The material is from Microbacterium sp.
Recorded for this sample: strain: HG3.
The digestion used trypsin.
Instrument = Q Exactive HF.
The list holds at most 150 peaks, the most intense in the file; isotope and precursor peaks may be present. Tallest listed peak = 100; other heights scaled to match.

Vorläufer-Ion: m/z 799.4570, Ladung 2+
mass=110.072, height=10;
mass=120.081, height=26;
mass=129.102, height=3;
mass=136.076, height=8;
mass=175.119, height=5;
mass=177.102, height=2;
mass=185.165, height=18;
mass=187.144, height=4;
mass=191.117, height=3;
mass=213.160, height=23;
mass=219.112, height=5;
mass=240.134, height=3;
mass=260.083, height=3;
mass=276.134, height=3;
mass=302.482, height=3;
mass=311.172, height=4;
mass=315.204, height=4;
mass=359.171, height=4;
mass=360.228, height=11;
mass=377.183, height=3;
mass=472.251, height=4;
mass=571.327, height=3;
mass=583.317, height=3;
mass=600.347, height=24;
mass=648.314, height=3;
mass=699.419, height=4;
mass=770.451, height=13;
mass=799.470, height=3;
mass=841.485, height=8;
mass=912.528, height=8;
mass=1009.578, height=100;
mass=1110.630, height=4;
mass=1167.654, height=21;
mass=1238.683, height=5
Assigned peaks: y1 at 175.119; y5 at 600.347; y6 at 699.419; y7 at 770.451; y8 at 841.485; y9 at 912.528; y10 at 1009.578; y11 at 1110.630; y12 at 1167.654; y13 at 1238.683; b2 at 213.160; b3 at 360.228; y5-NH3 at 583.317; b6-H2O at 571.327; a2 at 185.165; internal FA-CO at 191.117; internal FA at 219.112; internal PAA at 240.134; internal FAG at 276.134; internal PAAA at 311.172; internal FAGT at 377.183; imm F at 120.081
Candidate: LVFAGTPAAAVPSLQR [99%]
PTMs: none
Molecular formula: C73H120N20O20
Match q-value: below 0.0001
Measured neutral mass: 1596.899 Da